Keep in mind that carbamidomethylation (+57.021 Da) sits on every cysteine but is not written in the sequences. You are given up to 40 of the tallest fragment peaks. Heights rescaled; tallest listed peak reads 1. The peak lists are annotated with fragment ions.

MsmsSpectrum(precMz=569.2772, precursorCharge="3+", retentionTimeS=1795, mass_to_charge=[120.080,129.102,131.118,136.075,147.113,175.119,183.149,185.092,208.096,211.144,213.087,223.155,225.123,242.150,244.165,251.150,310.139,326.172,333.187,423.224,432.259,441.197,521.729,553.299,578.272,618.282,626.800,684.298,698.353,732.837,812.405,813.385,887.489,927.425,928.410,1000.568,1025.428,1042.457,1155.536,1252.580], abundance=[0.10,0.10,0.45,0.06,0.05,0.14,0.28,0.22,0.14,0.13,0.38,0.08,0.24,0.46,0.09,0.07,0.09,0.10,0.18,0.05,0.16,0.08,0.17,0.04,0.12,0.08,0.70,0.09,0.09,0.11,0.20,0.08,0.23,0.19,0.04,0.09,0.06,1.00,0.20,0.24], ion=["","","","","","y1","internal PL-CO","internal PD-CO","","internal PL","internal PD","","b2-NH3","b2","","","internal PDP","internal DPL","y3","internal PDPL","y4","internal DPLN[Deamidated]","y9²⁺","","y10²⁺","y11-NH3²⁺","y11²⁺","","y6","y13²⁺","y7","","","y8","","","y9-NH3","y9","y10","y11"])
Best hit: LQPDPLN[Deamidated]DNEHVSAR - leaning; or LQPDPLNDN[Deamidated]EHVSAR - doubtful
The peaks do not settle the modification site.
Protein match: UNC-45/Cro1/She4 central domain-containing protein (SMACR_08804, A0A8S8ZGG1)
Organism: Sordaria macrospora
Neutral mass: 1704.810 Da

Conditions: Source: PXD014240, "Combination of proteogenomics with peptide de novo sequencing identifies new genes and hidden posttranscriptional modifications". Sample: Sordaria macrospora. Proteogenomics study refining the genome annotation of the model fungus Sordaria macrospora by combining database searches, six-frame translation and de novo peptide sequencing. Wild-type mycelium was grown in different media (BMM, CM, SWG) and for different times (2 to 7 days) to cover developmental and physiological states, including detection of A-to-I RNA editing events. Sample conditions: strain: R19027 (wild type); genotype: wild type; genome: PRJNA391581; material: mycelium; time: 7 days; medium: BMM liquid medium; method: trypsin digestion, pH 8. Peptides were produced with trypsin as the protease.